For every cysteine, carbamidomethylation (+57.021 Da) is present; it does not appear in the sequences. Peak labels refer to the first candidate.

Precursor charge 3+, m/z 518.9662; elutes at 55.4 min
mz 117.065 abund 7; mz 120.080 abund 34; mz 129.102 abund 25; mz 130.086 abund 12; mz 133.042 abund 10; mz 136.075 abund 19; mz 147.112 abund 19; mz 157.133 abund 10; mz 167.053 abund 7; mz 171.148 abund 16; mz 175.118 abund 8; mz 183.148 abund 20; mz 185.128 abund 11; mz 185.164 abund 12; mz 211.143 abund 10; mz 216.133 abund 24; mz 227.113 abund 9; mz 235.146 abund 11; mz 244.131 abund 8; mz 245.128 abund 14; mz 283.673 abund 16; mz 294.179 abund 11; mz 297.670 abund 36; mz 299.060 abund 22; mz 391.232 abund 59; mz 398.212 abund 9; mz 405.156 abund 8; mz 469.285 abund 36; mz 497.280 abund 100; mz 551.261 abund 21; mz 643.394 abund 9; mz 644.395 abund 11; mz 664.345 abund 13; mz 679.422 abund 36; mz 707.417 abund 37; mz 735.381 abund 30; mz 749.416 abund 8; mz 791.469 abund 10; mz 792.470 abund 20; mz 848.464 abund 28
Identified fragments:
y1+	147.11
y2+	294.18
y3+	391.23
y4+	551.26
y5+	664.35
y6+	735.38
y7+	848.46
b4+	398.21
b5+	497.28
b6++	297.67
b7+	707.42
y1-H2O+	129.10
y1-NH3+	130.09
b2-NH3+	227.11
a5+	469.29
a7+	679.42
int. LA-CO	157.13
int. PI-CO	183.15
int. LA	185.13
int. PI	211.14
int. PF	245.13
int. CPF	405.16
imm F	120.08
imm C(cam)	133.04
Plausible peptides:
* SRPGVPILALCPFK - 99%
PTMs: only the fixed ones
Chemical formula: C72H119N19O17S
Precursor mass error: +1.0 ppm
Backbone bonds with an ion: 10 of 13
Residues the ladder does not order: S1-G4

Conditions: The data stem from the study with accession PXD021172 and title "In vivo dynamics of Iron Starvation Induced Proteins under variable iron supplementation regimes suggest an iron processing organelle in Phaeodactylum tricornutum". Sample: Phaeodactylum tricornutum. Recorded for this sample: material: cells. The protease here was trypsin. Measurements were performed with Q Exactive Plus as the instrument.